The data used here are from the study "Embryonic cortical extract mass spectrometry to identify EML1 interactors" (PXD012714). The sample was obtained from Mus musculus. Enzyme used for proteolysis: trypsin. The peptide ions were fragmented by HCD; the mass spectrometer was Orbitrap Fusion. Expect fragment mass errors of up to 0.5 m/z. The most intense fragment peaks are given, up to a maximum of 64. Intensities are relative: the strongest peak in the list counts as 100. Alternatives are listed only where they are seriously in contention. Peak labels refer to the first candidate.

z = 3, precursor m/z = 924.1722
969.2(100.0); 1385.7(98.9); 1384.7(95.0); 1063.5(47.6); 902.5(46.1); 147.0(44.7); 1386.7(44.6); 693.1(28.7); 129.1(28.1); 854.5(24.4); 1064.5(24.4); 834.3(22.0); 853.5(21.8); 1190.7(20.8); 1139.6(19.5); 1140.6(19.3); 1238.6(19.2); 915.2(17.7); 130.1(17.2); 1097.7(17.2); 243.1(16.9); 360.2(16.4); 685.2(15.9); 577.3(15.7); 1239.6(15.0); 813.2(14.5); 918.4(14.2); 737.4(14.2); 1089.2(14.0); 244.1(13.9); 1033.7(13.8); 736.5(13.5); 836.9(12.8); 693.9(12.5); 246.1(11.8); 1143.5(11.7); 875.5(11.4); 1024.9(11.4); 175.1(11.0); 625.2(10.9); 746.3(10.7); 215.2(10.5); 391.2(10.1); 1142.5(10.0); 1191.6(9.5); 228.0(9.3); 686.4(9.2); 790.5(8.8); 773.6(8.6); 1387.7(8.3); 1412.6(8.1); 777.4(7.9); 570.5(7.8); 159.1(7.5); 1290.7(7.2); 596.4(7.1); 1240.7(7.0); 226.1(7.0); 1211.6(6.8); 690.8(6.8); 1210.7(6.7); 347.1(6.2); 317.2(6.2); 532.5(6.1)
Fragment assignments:
- y1 +R, 175.1
- y3 +GQ, 360.2
- y8, 853.5
- y10 +PL, 1063.5
- y10++, 532.5
- y11 +K, 1191.6
- y11++, 596.4
- y12 +V, 1290.7
- y18++, 969.2
- y19++ +E, 1033.7
- y20++ +Q, 1097.7
- y21++ +W, 1190.7
- y22+++ +K, 836.9
- y23+++ +D, 875.5
- b3 +FDK, 391.2
- b4 +W, 577.3
- b6 +QE, 834.3
- b13++, 790.5
- b14++ +K, 854.5
- b15++ +P, 902.5
- b20-H2O++, 1139.6
- precursor-H2O+++, 918.4
- immonium W, 159.1
- y10 iso1, 1064.5
Best candidate: FDKWQEPPPVKQVKPLPAPLDGQR
Reliability: near certain, 99%
Chemical formula: C129H200N34O34
Calculated mass: 2769.4966 Da
Bond coverage: 13 of 23
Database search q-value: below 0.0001
Source protein: U4/U6 small nuclear ribonucleoprotein Prp31 (Prpf31, Q8CCF0)
Location: 328-351
Neutral mass: 2769.495 Da